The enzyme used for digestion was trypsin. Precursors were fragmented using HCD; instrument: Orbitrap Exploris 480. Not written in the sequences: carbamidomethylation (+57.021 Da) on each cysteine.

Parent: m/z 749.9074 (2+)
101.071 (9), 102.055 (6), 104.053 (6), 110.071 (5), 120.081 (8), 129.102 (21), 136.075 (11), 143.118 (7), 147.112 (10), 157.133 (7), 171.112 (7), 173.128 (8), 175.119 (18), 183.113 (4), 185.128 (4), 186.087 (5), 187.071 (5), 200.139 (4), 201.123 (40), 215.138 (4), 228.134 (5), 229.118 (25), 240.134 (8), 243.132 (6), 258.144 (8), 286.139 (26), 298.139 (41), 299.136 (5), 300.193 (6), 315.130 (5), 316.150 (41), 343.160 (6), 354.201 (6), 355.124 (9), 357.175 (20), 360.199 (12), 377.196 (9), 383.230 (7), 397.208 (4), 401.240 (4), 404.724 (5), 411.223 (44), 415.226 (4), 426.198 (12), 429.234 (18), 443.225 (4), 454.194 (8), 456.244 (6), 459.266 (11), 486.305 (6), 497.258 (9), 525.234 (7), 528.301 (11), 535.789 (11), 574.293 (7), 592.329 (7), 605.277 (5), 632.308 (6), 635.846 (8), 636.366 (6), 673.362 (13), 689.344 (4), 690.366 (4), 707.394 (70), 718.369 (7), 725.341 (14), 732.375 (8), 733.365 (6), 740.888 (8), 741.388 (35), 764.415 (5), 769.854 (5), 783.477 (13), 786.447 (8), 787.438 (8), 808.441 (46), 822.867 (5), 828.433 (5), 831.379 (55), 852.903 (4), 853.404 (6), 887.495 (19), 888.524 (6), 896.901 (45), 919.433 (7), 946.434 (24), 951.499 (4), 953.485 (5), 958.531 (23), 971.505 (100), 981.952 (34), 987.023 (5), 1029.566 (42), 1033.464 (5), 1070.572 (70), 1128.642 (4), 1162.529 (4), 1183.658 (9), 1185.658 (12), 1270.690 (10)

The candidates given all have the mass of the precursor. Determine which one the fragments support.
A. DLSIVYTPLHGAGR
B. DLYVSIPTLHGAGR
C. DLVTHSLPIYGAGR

A

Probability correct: 99%
Interpreted peaks: 110.071 imm(H), 136.075 imm(Y), 175.119 y1, 186.087 int GAG, 201.123 a2, 229.118 b2, 298.139 b3-H2O, 300.193 int SIV, 316.150 b3, 354.201 y7^2, 360.199 y4, 401.240 a4, 404.724 y8^2, 411.223 b4-H2O, 429.234 b4, 497.258 y5, 528.301 b5, 535.789 y10^2, 592.329 y11^2, 635.846 y12^2, 690.366 y7-NH3, 707.394 y7, 741.388 prec-NH3^2, 808.441 y8, 953.485 y9-H2O, 971.505 y9, 1070.572 y10, 1183.658 y11, 1270.690 y12
Probably co-isolated: DGIAVMPDADRGAELTGSDMAR [z=3] - 286.139 b3, 357.175 b4, 377.196 y3, 456.244 b5